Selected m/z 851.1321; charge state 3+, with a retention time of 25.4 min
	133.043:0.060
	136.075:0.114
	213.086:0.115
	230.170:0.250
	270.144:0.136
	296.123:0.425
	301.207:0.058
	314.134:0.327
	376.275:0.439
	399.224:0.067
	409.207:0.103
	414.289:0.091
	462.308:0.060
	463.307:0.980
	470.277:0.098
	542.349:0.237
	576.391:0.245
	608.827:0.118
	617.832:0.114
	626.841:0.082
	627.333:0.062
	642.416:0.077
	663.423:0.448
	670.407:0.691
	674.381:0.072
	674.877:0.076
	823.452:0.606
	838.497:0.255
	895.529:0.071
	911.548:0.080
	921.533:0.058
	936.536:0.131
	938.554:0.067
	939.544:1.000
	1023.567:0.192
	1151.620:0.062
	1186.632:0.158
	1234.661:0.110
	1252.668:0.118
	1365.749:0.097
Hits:
- (tmt)-ALQQPATPDTIYSIC(cam)SISK(tmt) (99%)
Precursor error: -1.0 ppm
Intensity explained: 88%
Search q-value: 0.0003
Order not shown by the fragments: P5-A6, P8-D9
Peaks accounted for: 133.04 -> imm(C(cam)) | 136.08 -> imm(Y) | 213.09 -> internal-PD | 230.17 -> whole tag | 270.14 -> internal-PAT | 296.12 -> internal-TPD-H2O | 301.21 -> b1 | 314.13 -> internal-TPD | 376.28 -> y1 | 414.29 -> b2 | 463.31 -> y2 | 542.35 -> b3 | 576.39 -> y3 | 642.42 -> a4 | 663.42 -> y4 | 670.41 -> b4 | 823.45 -> y5 | 838.50 -> b6 | 911.55 -> a7 | 921.53 -> b7-H2O | 936.54 -> y6 | 939.54 -> b7 | 1023.57 -> y7 | 1151.62 -> b9 | 1186.63 -> y8 | 1234.66 -> b10-H2O | 1252.67 -> b10 | 1365.75 -> b11

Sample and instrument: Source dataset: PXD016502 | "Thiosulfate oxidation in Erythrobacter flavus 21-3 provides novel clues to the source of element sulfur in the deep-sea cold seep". Species sampled: Qipengyuania flava. Sample details: strain: 21-3; genome: CP032228; material: cells; genotype: wild type; medium: 2216E marine broth in artificial seawater. Cleaved with trypsin. The fragmentation method was HCD, and the measurements were made on Q Exactive Plus.